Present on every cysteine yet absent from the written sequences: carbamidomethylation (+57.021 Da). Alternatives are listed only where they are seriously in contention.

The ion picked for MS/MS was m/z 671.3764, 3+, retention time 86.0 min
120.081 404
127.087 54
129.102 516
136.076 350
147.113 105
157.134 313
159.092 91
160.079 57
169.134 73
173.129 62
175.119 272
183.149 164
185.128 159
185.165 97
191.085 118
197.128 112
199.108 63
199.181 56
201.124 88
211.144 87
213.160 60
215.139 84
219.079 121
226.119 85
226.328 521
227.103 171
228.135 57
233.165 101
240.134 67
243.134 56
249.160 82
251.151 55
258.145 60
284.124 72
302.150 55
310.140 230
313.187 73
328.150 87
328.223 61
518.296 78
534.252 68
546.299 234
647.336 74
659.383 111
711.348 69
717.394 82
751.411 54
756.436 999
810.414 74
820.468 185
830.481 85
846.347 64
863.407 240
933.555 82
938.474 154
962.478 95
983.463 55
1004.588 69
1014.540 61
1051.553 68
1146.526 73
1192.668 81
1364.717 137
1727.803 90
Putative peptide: IAQFLSGIPETVPLSAVNR
P(correct): 90%
Modifications: none
Elemental formula: C91H150N24O27
Calculated mass: 2011.1102 Da
Intensity explained: 36%
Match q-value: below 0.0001
Neutral mass: 2011.107 Da
Peak identities: 175.119 y1, 546.299 y5, 659.383 y6, 756.436 y7, 185.128 b2, 313.187 b3, 717.394 b7, 830.481 b8, 157.134 a2, 240.134 int(LSG-H2O), 258.145 int(LSG), 310.140 int(PET-H2O), 328.150 int(PET), 120.081 Imm-F
Probable second peptide in the scan: FSHPEIVQLVSELETER/3 at m/z 671.68, with 534.252 y4, 647.336 y5, 711.348 b6, 810.414 b7, 863.407 y7, 938.474 b8, 962.478 y8, 1051.553 b9

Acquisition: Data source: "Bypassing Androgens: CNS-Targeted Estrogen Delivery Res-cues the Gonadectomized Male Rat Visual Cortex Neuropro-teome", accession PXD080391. Sample origin: Rattus norvegicus. Conditions of this sample: strain: Brown Norway; material: visual cortex; treatment: orchiectomy. The proteins underwent trypsin digestion. Instrument: Orbitrap Exploris 480.